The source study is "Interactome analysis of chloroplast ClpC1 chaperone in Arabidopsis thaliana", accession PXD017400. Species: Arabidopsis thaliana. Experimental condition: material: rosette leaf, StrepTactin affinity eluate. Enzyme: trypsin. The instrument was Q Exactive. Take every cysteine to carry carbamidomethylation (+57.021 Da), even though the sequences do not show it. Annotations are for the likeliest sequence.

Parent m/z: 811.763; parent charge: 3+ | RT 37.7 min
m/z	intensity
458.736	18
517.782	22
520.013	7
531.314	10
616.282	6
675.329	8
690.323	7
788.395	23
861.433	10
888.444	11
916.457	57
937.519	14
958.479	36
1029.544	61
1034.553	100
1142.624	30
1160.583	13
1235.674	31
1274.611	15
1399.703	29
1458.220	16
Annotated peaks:
m/z 1034.55: y10
m/z 1029.54: b8
m/z 916.46: b7
m/z 1142.62: b9
m/z 788.40: b6
m/z 517.78: y10++
m/z 458.74: b7++
m/z 1274.61: y12-NH3
m/z 531.31: y5
Match: M[Oxidation]LREELQLLQEPGSYVGEVVK - 0.90
Chemical formula: C107H177N27O35S | Share of listed intensity explained: 64% | Cleavages seen: 6 of 20 | Measured neutral mass: 2432.267 Da